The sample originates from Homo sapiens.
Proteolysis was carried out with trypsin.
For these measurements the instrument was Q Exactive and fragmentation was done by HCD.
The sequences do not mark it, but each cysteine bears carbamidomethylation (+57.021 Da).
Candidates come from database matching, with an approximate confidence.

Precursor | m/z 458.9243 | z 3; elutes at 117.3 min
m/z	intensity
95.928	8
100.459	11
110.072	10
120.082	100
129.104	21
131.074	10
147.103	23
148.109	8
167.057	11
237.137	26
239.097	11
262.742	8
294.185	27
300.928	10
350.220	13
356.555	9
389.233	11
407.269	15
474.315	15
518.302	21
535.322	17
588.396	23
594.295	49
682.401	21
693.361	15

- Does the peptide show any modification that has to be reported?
  Nope.

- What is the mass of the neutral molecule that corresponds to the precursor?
  From (m/z − 1.00728) × 3 we get 1373.751 Da.

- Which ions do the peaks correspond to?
  110.072 -> H immonium | 120.082 -> F immonium | 129.104 -> y(1)-H2O | 237.137 -> b(2) | 294.185 -> y(2) | 350.220 -> b(3) | 407.269 -> y(3) | 518.302 -> y(4)-NH3 | 535.322 -> y(4) | 594.295 -> b(5) | 682.401 -> y(5) | 693.361 -> b(6)

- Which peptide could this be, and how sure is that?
  VHLEDVFQLFK (confidence 99%)

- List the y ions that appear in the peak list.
  y2, y3, y4 and y5.